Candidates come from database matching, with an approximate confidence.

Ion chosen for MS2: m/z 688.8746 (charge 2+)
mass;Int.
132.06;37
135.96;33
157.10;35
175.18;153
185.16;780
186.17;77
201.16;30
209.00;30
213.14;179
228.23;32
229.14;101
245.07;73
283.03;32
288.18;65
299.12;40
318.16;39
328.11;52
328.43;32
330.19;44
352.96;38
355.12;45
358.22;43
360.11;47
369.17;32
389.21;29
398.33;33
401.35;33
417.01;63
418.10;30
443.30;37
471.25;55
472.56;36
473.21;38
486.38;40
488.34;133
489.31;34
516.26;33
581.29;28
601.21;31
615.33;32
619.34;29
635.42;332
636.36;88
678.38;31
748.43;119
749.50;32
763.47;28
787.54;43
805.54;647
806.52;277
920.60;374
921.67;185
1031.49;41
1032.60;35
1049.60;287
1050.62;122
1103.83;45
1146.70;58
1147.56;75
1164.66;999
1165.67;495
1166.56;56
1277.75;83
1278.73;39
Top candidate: VIDEDGLFSLIR [99%]
Modified residues: none | Elemental formula: C62H101N15O20 | Monoisotopic mass: 1375.7347 Da | Share of listed intensity explained: 80% | Bond coverage: 11 of 11 | Taxon: Chlamydomonas reinhardtii | Residues whose order the peaks leave open: none
Interpreted peaks: 157.10: y1-H2O+; 175.18: y1+; 185.16: a2+; 213.14: b2+; 288.18: y2+; 328.11: b3+; 401.35: y3+; 471.25: y4-NH3+; 488.34: y4+; 489.31: y4+ iso1; 635.42: y5+; 636.36: y5+ iso1; 748.43: y6+; 749.50: y6+ iso1; 787.54: y7-H2O+; 805.54: y7+; 806.52: y7+ iso1; 920.60: y8+; 921.67: y8+ iso1; 1031.49: y9-H2O+; 1049.60: y9+; 1050.62: y9+ iso1; 1146.70: y10-H2O+; 1147.56: y10-NH3+; 1164.66: y10+; 1165.67: y10+ iso1; 1277.75: y11+; 1278.73: y11+ iso1

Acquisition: Species: Chlamydomonas reinhardtii. The sample: material: cells; genotype: expressing Venus-3xFLAG-tagged chloroplast protein; treatment: anti-FLAG affinity purification; medium: TP medium, air bubbling, 150 umol photons m-2 s-1 light; extract: FLAG pull-down eluate, in-gel tryptic digest. Protease for the digest: trypsin. The instrument in this experiment was Orbitrap Fusion Lumos. Fragment m/z values are accurate only to about 0.5.